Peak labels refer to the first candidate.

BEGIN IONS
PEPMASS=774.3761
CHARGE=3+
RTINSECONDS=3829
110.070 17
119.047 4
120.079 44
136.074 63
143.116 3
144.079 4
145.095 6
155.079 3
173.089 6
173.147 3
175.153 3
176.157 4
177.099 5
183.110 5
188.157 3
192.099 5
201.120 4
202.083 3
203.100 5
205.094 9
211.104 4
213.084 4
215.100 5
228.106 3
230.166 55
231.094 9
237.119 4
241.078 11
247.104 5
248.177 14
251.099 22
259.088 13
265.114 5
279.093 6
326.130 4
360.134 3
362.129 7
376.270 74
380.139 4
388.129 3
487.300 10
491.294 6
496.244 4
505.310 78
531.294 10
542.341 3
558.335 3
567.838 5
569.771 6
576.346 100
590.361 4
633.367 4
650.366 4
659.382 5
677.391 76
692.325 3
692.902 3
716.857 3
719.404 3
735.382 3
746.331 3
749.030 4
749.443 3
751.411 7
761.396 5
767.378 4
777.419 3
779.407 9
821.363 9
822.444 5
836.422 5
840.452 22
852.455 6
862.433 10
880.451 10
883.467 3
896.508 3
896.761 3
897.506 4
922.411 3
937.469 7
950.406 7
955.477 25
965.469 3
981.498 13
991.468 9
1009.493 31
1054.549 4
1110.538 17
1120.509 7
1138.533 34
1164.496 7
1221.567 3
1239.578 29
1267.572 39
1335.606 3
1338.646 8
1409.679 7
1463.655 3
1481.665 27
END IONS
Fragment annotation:
376.27,y1
505.31,y2
576.35,y3
677.39,y4
840.45,y5
955.48,y6
1054.55,y7
205.09,b2
531.29,b5
779.41,b7
880.45,b8
1009.49,b9
1138.53,b10
569.77,b10^2
1267.57,b11
1481.67,b13
487.30,y2-H2O
558.34,y3-H2O
659.38,y4-H2O
822.44,y5-H2O
937.47,y6-H2O
761.40,b7-H2O
496.24,b9-H2O^2
1463.66,b13-H2O
177.10,a2
751.41,a7
852.46,a8
981.50,a9
1110.54,a10
1239.58,a11
145.10,TA-CO internal
155.08,TA-H2O internal
173.09,TA internal
203.10,TT internal
213.08,TE-H2O internal
215.10,VD internal
231.09,TE internal
237.12,YT-CO internal
241.08,EE-H2O internal
247.10,YT-H2O internal
251.10,DY-CO internal
259.09,EE internal
265.11,YT internal
279.09,DY internal
360.13,TEE internal
362.13,DYT-H2O internal
380.14,DYT internal
388.13,EEE internal
120.08,Imm-F
136.07,Imm-Y
230.17,whole tag
Match: FGIGRFTTEEEVDYTAEK[TMT6plex] (99%)
PTMs: a TMT 6/10/11-plex tag on K18
Formula: C101[13C]4H158N23[15N]O35
Calculated monoisotopic mass: 2320.1426 Da
Precursor mass error: -15.6 ppm
Backbone bonds with an ion: 13 of 17
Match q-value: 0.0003

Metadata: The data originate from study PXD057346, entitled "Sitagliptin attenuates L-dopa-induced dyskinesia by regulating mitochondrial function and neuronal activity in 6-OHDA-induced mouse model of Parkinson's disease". The biological source of the sample is Mus musculus. Sample conditions: run type: fraction series; material: striatum; mixed conditions: vehicle + L-dopa and sitagliptin + L-dopa; fraction: fraction 05. The peptides come from proteins digested with trypsin. MS2 spectra: HCD, acquired on Orbitrap Exploris 240.